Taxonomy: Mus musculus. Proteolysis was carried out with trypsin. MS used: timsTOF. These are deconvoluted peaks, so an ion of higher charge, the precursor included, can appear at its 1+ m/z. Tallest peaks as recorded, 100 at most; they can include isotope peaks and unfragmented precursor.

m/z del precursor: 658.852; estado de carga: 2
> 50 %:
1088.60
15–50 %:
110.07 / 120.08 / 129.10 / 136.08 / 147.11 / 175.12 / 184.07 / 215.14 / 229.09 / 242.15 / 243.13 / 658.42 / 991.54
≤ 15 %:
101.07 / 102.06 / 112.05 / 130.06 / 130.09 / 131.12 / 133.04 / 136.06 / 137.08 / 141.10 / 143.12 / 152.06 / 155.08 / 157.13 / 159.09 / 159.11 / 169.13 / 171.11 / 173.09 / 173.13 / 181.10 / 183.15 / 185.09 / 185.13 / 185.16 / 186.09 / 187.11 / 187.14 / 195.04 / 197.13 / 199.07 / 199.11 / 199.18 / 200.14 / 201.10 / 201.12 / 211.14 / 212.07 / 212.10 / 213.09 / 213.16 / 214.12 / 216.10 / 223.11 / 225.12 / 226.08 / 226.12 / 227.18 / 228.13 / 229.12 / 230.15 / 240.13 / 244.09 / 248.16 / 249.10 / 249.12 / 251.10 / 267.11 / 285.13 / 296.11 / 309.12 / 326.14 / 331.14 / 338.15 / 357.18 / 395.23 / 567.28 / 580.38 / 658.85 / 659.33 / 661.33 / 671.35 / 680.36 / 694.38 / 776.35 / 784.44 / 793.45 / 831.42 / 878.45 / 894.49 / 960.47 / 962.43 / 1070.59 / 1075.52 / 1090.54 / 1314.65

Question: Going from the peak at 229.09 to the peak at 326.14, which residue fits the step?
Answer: For a gap of 97.05, the match is proline (P), with residue mass 97.05.

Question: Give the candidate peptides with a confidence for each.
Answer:
#1 NNPPTLIGDFTK (good)

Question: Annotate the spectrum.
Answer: 120.08 (immonium F), 129.10 (y1-H2O), 130.09 (y1-NH3), 147.11 (y1), 201.10 (a2), 212.07 (b2-NH3), 229.09 (b2), 230.15 (y2-H2O), 248.16 (y2), 309.12 (b3-NH3), 326.14 (b3), 395.23 (y3), 567.28 (y5), 658.85 (prec²⁺), 680.36 (y6), 793.45 (y7), 894.49 (y8), 991.54 (y9), 1070.59 (y10-H2O), 1088.60 (y10)